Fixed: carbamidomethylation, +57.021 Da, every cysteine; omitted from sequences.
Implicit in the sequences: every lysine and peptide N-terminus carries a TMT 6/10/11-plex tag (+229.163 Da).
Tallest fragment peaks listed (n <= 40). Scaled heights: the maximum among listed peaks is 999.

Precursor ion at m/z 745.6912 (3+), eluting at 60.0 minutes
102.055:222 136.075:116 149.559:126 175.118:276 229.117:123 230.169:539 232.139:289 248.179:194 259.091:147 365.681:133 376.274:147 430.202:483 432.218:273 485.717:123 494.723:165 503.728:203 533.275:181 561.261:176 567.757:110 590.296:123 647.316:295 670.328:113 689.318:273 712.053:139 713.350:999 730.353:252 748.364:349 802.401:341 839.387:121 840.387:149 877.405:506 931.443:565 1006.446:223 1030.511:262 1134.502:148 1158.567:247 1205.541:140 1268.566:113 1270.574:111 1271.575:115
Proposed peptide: SSEGGTEEAGAVEIQEAEGR - secure
Mods: only the fixed ones
Elemental formula: C87[13C]4H148N25[15N]O39
Explained intensity: 62%
Cleavages seen: 16 of 19
Observed mass: 2234.052 Da
Residues whose order the peaks leave open: S1-E3, A17-E18
Labelled peaks: 175.118: y1+, 232.139: y2+, 432.218: y4+, 561.261: y5+, 689.318: y6+, 802.401: y7+, 931.443: y8+, 1030.511: y9+, 1158.567: y11+, 533.275: b3+, 590.296: b4+, 647.316: b5+, 748.364: b6+, 877.405: b7+, 1006.446: b8+, 1134.502: b10+, 1205.541: b11+, 730.353: b6-H2O+, 229.117: internal VE, 259.091: internal EE, 102.055: E immonium, 230.169: intact tag

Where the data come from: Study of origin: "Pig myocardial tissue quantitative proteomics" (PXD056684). Sample origin: Sus scrofa domesticus. The sample: strain: Large White; material: myocardial tissue. Enzymatic digestion was performed using trypsin. Tandem mass spectra were obtained on Orbitrap Fusion by means of HCD fragmentation.